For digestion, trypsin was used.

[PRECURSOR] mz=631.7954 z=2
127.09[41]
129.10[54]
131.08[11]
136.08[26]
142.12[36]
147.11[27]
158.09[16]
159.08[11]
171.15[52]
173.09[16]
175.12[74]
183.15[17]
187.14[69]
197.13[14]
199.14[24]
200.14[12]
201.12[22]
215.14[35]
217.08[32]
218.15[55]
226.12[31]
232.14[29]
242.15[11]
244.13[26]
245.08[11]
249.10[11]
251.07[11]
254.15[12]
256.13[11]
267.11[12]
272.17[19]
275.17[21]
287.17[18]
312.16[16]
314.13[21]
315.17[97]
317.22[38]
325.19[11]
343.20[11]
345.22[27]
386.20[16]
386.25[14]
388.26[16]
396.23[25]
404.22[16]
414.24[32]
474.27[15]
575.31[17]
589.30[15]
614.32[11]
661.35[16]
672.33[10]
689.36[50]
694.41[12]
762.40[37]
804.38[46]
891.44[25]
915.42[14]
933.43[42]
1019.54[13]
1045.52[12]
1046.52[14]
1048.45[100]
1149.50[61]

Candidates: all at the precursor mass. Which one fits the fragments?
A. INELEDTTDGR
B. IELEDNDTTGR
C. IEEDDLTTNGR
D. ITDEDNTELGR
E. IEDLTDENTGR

Candidate D. b and y ions matched to peaks: 3 for A, 3 for B, 4 for C, 11 for D and 3 for E.

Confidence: very high, 99%
Peak identities:
y9	1048.45
y1	175.12
a2	187.14
y10	1149.50
y6	689.36
y7	804.38
y8	933.43
b2	215.14
y2	232.14
y3	345.22
y5	575.31
y1-17	158.09
y4	474.27
y8-18	915.42
b2-18	197.13
y6-17	672.33